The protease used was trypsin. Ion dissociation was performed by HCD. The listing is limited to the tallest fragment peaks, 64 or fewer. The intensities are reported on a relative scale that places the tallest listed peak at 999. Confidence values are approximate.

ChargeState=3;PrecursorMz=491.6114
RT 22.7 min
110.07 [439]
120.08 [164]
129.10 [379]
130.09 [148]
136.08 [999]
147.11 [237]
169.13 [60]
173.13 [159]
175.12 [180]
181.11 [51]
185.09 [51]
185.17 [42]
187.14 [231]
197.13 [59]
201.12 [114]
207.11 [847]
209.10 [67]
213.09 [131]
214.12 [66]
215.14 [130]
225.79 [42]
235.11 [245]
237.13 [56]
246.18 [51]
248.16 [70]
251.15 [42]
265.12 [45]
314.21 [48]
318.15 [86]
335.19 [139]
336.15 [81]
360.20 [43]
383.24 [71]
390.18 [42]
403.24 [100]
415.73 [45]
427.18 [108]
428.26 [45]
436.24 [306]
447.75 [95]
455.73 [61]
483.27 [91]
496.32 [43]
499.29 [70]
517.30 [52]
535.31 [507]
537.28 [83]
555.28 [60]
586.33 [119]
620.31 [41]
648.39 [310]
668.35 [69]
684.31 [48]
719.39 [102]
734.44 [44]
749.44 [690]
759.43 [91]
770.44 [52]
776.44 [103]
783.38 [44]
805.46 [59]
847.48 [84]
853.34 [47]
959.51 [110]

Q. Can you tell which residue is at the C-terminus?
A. It is lysine (K).

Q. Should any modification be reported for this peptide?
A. No reportable modification.

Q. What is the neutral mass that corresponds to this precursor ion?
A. 1471.812 Da; that is (m/z − 1.00728) times 3.

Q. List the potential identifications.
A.
  KPDVDIATHIHVK, 99%

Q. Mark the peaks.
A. imm H (110.07) | y1-H2O (129.10) | y1 (147.11) | y1-NH3 (130.09) | b9-H2O (959.51) | y7++ (403.24) | b5-H2O (537.28) | y3 (383.24) | b6 (668.35) | b5 (555.28) | y7 (805.46) | y9++ (517.30) | y2 (246.18) | y6 (734.44) | y4 (496.32)

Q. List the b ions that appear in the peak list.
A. b5 and b6.

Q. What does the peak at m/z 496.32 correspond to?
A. At m/z 496.32 the ion is y4, which denotes the last 4 residues (IHVK), charge 1+.

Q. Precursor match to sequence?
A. By calculation the m/z is 491.6122, which means an error of -1.6 ppm.